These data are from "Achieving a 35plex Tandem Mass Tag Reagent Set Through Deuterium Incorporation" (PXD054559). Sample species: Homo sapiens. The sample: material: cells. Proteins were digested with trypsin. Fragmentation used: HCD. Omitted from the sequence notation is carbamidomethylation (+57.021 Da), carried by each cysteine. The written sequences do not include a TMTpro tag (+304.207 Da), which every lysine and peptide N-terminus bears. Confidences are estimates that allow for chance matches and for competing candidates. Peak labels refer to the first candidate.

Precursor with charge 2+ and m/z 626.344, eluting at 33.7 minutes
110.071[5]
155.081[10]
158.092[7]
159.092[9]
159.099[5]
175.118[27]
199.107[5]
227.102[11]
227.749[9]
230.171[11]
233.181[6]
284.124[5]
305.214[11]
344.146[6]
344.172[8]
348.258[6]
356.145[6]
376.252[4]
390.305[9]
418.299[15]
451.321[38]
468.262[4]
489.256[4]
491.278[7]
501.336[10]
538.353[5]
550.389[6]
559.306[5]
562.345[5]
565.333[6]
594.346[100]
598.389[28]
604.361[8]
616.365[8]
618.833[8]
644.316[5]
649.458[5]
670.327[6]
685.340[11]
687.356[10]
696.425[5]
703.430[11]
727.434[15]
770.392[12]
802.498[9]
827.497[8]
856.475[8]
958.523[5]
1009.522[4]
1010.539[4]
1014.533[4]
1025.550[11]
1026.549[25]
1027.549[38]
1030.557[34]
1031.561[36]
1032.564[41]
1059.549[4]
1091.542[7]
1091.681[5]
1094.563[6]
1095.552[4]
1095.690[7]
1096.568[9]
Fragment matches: 594.346 = parent-CH4SO++ | 598.389 = b3-CH4SO+ | 175.118 = y1+ | 418.299 = b1+ | 770.392 = y6-CH4SO+ | 305.214 = whole tag | 687.356 = y5+ | 501.336 = b2-CH4SO+ | 390.305 = a1+ | 159.092 = imm(W) | 344.172 = y2-NH3+ | 827.497 = b5-CH4SO+ | 158.092 = y1-NH3+ | 565.333 = b2+ | 670.327 = y5-NH3+ | 489.256 = y3+
Candidates, best first:
  LM(+15.99)PTQWR (90%)
Modifications: oxidation on M2
Chemical formula: C50[13C]7H91N13[15N]2O14S
Theoretical neutral mass: 1250.6766 Da
Intensity explained: 35%
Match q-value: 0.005
From protein: Cell division cycle 5-like protein (CDC5L, Q99459)
Location: 77-83
Order not fixed by the main ion series: P3-T4, Q5-W6